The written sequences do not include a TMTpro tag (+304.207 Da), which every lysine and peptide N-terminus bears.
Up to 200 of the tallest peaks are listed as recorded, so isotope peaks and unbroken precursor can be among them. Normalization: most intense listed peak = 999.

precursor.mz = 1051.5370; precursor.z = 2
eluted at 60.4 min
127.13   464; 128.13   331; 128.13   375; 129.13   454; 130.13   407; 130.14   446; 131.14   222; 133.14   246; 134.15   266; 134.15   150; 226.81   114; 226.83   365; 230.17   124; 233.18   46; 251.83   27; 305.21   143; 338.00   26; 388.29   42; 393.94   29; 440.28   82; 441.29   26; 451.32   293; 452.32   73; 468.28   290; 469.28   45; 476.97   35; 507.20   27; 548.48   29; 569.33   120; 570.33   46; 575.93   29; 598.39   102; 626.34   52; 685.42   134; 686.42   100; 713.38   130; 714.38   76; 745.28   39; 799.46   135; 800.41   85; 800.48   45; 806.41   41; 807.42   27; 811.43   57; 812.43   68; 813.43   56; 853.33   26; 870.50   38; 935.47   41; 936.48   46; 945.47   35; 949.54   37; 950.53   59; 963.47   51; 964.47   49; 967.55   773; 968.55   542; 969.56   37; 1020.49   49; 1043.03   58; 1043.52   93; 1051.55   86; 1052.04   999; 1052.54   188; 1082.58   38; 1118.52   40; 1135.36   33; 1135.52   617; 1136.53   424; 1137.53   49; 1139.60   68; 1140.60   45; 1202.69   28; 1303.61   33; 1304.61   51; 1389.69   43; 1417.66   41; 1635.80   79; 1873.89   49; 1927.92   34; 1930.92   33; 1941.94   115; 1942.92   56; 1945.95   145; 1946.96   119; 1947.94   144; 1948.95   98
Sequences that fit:
1. YTGSSYGDPANSFK, 0.99
Formula: C82[13C]14H142N18[15N]4O30; Calculated monoisotopic mass: 2101.0613 Da; Share of listed intensity explained: 71%; Bonds covered: 13 of 13; Neutral mass: 2101.059 Da; Residues whose order the peaks leave open: none
Fragment assignments:
451.32  y_1
598.39  y_2
685.42  y_3
799.46  y_4
870.50  y_5
967.55  y_6
1082.58  y_7
1139.60  y_8
1389.69  y_10
468.28  b_1
569.33  b_2
626.34  b_3
713.38  b_4
800.41  b_5
963.47  b_6
1020.49  b_7
1135.52  b_8
1303.61  b_10
1417.66  b_11
949.54  y_6-H2O
950.53  y_6-NH3
945.47  b_6-H2O
440.28  a_1
935.47  a_6
1043.03  precursor-NH3²⁺
305.21  intact tag
127.13  tag reporter
128.13  tag reporter
128.13  tag reporter
129.13  tag reporter
130.13  tag reporter
130.14  tag reporter
131.14  tag reporter
133.14  tag reporter
134.15  tag reporter
134.15  tag reporter
441.29  a_1 13C
452.32  y_1 13C
469.28  b_1 13C
570.33  b_2 13C
686.42  y_3 13C
714.38  b_4 13C
936.48  a_6 13C
964.47  b_6 13C
968.55  y_6 13C
969.56  y_6 13C2
1043.52  precursor-NH3²⁺ 13C
1136.53  b_8 13C
1137.53  b_8 13C2
1140.60  y_8 13C
1304.61  b_10 13C

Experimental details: Enzymatic digestion was performed using trypsin. Mass spectrometer used: Orbitrap Fusion Lumos.